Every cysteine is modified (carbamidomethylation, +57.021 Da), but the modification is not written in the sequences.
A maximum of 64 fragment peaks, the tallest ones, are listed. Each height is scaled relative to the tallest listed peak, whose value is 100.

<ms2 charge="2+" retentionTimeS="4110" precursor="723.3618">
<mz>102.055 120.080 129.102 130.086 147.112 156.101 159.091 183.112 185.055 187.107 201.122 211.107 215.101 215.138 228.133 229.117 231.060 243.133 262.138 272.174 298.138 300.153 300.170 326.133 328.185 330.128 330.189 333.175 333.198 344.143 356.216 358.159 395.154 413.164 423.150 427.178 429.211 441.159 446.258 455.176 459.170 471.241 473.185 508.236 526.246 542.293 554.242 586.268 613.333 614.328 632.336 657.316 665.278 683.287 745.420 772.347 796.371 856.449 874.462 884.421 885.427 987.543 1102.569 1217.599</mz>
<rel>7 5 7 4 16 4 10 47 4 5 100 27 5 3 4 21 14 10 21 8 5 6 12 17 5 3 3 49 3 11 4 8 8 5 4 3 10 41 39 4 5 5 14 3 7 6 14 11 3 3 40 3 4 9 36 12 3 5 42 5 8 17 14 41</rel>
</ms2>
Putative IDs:
1. EVDDLELWIADK	99%
Chemical formula: C65H100N14O23 | Theoretical neutral mass: 1444.7086 Da | Precursor error: +0.3 ppm | Intensity explained: 82% | Bond coverage: 10 of 11
Assigned peaks: 102.055 a1; 129.102 y1-H2O; 130.086 y1-NH3; 147.112 y1; 159.091 Imm-W; 187.107 internal VD-CO; 201.122 a2; 211.107 b2-H2O; 215.101 internal VD; 215.138 internal LE-CO; 229.117 b2; 231.060 internal DD; 243.133 internal LE; 262.138 y2; 272.174 internal LW-CO; 300.153 internal IAD; 300.170 internal LW; 326.133 b3-H2O; 330.128 internal VDD; 333.175 y3; 344.143 b3; 356.216 internal LEL; 358.159 internal DLE; 429.211 internal ELW; 441.159 b4-H2O; 446.258 y4; 459.170 b4; 471.241 internal DLEL; 473.185 internal DDLE; 542.293 internal LELW; 554.242 b5-H2O; 614.328 y5-H2O; 632.336 y5; 683.287 b6-H2O; 745.420 y6; 796.371 b7-H2O; 856.449 y7-H2O; 874.462 y7; 987.543 y8; 1102.569 y9; 1217.599 y10

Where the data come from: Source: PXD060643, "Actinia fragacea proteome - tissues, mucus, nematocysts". The sample was taken from Actinia fragacea. Experimental condition: extract: SDT buffer protein extract, trypsin digest. enzyme=trypsin. MS used: Q Exactive HF.